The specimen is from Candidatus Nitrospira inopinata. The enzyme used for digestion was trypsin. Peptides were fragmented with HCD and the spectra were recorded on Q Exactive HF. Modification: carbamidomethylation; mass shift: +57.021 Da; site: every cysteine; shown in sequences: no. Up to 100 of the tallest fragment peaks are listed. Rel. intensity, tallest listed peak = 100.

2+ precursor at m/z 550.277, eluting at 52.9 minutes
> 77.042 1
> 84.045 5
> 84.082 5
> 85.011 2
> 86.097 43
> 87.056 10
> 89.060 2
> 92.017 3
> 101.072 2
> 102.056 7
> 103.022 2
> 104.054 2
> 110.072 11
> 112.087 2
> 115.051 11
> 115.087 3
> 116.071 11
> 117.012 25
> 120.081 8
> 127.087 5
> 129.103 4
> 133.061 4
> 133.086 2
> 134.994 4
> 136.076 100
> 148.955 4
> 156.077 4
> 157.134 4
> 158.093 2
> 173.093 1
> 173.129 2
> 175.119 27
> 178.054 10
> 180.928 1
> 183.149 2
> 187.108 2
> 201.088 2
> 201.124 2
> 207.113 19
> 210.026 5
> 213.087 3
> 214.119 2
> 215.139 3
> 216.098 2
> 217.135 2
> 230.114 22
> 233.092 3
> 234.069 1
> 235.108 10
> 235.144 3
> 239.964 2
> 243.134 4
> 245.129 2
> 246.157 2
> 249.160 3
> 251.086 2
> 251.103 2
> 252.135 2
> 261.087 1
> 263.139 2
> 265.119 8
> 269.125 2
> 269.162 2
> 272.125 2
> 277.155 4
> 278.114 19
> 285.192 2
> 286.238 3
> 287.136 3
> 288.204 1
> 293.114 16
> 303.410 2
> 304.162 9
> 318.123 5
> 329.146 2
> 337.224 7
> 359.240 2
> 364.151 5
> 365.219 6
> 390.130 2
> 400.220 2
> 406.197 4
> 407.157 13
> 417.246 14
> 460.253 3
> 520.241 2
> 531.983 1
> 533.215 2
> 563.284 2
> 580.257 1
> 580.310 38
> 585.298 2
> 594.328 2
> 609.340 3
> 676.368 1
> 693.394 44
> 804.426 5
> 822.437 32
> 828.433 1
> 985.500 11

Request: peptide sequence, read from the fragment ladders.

The precursor at m/z 550.277, charge 2+, has a neutral mass of 1098.539 Da.

y ions, from the C-terminus, starting at water plus a proton (19.018):
y1 175.119: +156.101 = R
y2 304.162: +129.043 = E
y3 417.246: +113.084 = L/I
y4 580.310: +163.064 = Y
y5 693.394: +113.084 = L/I
y6 822.437: +129.043 = E
y7 985.500: +163.063 = Y
From: last y ion; to: whole peptide (MH+); difference: 114.05 = a mass that would fit N, or G + G

Starting from a proton (1.007), the b series reads from the N-terminus:
b 115.051: +114.044 = a mass that would fit N, or G + G
b 278.114: +163.063 = Y
b 407.157: +129.043 = E
b 520.241: +113.084 = L/I

Together the steps give {114.044}YELYLER, with each open stretch written as its mass. I and L are not distinguished.

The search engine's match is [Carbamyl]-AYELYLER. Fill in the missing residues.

- [Carbamyl]-A: calculated 114.043, observed 114.044
Whole peptide: calculated 1098.535 Da, measured 1098.539.

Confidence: strong
Interpreted peaks:
m/z 175.119: y1
m/z 304.162: y2
m/z 417.246: y3
m/z 580.310: y4
m/z 693.394: y5
m/z 822.437: y6
m/z 985.500: y7
m/z 115.051: b1
m/z 278.114: b2
m/z 407.157: b3
m/z 520.241: b4
m/z 158.093: y1-NH3
m/z 287.136: y2-NH3
m/z 400.220: y3-NH3
m/z 563.284: y4-NH3
m/z 676.368: y5-NH3
m/z 804.426: y6-H2O
m/z 87.056: a1
m/z 215.139: internal EL-CO
m/z 243.134: internal EL
m/z 249.160: internal LY-CO
m/z 265.119: internal YE-CO
m/z 277.155: internal LY
m/z 293.114: internal YE
m/z 406.197: internal YEL
m/z 84.045: E-H2O immonium
m/z 86.097: L/I immonium
m/z 102.056: E immonium
m/z 112.087: R-NH3 immonium
m/z 136.076: Y immonium